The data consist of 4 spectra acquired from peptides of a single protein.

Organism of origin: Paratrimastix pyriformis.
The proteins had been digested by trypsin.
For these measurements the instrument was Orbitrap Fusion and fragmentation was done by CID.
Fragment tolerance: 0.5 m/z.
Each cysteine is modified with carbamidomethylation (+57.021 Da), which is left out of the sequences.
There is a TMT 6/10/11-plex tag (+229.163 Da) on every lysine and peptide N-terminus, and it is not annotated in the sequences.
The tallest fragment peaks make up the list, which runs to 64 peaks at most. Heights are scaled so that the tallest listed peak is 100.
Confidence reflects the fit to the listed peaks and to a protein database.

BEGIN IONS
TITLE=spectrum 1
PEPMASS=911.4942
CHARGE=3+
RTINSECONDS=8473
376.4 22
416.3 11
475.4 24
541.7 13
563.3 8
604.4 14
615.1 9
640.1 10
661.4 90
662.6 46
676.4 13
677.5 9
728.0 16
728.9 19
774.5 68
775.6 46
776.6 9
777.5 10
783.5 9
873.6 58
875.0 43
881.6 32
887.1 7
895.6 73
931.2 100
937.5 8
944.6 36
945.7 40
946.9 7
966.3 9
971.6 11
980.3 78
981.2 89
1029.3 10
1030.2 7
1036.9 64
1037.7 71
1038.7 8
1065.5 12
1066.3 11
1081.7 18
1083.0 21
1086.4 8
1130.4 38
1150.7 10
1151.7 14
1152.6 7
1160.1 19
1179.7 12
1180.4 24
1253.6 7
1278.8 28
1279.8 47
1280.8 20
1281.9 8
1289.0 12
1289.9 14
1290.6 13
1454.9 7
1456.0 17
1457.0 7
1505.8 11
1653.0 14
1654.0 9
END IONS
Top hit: WFLTCVNQPEFHAVLGEVK
Match confidence: 99%
Alternative assignments: nothing close
Ions assigned: [(376.4, "y1"), (416.3, "b1"), (475.4, "y2"), (563.3, "b2"), (604.4, "y3"), (615.1, "y9(2+)"), (640.1, "b8(2+)"), (661.4, "y4"), (676.4, "b3"), (728.0, "y11(2+)"), (774.5, "y5"), (777.5, "b4"), (873.6, "y6"), (937.5, "b5"), (944.6, "y7"), (980.3, "b14(2+)"), (1029.3, "y16(2+)"), (1036.9, "b15(2+)"), (1065.5, "b16(2+)"), (1081.7, "y8"), (1150.7, "b7"), (1278.8, "b8"), (1454.9, "y11")]

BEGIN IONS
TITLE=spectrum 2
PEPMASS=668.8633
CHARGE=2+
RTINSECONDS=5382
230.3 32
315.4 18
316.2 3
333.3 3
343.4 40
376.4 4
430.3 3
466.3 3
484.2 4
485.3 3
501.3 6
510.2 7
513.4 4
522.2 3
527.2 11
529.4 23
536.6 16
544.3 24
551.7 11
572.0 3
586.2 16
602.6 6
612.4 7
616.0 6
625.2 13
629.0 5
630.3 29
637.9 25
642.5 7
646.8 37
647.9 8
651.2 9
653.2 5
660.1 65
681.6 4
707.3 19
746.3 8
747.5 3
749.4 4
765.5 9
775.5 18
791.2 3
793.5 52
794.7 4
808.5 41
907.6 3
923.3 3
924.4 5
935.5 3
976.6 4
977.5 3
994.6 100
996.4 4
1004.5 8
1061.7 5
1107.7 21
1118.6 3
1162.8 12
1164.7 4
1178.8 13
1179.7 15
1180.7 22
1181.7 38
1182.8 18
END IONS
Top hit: LWTYPNGTR
Match confidence: 99%
Alternative assignments: nothing close
Ions assigned: [(315.4, "a1"), (333.3, "y3"), (343.4, "b1"), (430.3, "y4-NH3"), (501.3, "a2"), (527.2, "y5-NH3"), (529.4, "b2"), (544.3, "y5"), (602.6, "a3"), (612.4, "b3-H2O"), (630.3, "b3"), (660.1, "p-H2O(2+)"), (707.3, "y6"), (765.5, "a4"), (775.5, "b4-H2O"), (793.5, "b4"), (808.5, "y7"), (994.6, "y8"), (1004.5, "b6"), (1061.7, "b7"), (1162.8, "b8")]

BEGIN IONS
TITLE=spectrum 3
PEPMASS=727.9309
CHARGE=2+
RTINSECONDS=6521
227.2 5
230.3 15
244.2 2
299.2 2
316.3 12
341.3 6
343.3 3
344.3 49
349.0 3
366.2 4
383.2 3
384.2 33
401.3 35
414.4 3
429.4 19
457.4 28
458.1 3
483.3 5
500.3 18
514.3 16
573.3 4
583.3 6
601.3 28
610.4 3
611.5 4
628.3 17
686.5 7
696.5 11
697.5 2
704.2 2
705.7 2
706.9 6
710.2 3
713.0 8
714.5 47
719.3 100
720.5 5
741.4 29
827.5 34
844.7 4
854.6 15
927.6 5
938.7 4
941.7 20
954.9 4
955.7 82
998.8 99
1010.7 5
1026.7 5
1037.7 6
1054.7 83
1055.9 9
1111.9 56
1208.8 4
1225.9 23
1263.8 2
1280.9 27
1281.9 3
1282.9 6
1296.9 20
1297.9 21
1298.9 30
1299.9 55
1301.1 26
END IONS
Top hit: NLGSILQVPER
Match confidence: 99%
Alternative assignments: nothing close
Ions assigned: [(316.3, "a1"), (344.3, "b1"), (383.2, "y3-H2O"), (384.2, "y3-NH3"), (401.3, "y3"), (429.4, "a2"), (457.4, "b2"), (483.3, "y4-NH3"), (500.3, "y4"), (514.3, "b3"), (573.3, "a4"), (583.3, "b4-H2O"), (601.3, "b4"), (610.4, "y5-H2O"), (611.5, "y5-NH3"), (628.3, "y5"), (686.5, "a5"), (696.5, "b5-H2O"), (714.5, "b5"), (719.3, "p-H2O(2+)"), (741.4, "y6"), (827.5, "b6"), (854.6, "y7"), (927.6, "a7"), (938.7, "b7-NH3"), (941.7, "y8"), (955.7, "b7"), (998.8, "y9"), (1026.7, "a8"), (1037.7, "b8-NH3"), (1054.7, "b8"), (1055.9, "b8 isotope"), (1111.9, "y10"), (1263.8, "b10-NH3"), (1280.9, "b10"), (1281.9, "b10 isotope")]

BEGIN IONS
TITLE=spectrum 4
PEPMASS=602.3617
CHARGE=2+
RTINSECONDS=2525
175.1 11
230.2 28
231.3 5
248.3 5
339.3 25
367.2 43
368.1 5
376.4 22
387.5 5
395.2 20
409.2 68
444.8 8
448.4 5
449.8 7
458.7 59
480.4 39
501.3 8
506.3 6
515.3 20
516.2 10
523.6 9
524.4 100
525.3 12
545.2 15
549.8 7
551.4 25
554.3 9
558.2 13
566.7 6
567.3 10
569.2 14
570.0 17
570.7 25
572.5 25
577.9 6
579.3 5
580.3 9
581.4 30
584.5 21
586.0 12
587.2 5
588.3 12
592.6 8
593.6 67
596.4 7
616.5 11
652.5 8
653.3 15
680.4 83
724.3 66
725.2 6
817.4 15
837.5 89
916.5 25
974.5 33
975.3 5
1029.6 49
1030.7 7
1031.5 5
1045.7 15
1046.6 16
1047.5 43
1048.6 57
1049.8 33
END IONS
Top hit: HIAEHVLR
Match confidence: 99%
Alternative assignments: nothing close
Ions assigned: [(175.1, "y1"), (339.3, "a1"), (367.2, "b1"), (368.1, "b1 isotope"), (387.5, "y3"), (409.2, "b5(2+)"), (458.7, "b6(2+)"), (480.4, "b2"), (524.4, "y4"), (525.3, "y4 isotope"), (551.4, "b3"), (593.6, "p-H2O(2+)"), (652.5, "a4"), (653.3, "y5"), (680.4, "b4"), (724.3, "y6"), (725.2, "y6 isotope"), (817.4, "b5"), (837.5, "y7"), (916.5, "b6"), (1029.6, "b7"), (1030.7, "b7 isotope")]

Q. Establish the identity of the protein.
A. DNA helicase (PAPYR_5678, A0ABQ8ULA4).

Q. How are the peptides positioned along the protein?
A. HIAEHVLR (525-532), LWTYPNGTR (904-912), NLGSILQVPER (1035-1045), WFLTCVNQPEFHAVLGEVK (1091-1109).

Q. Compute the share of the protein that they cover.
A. Covered: 47 of 1495 residues = 3%.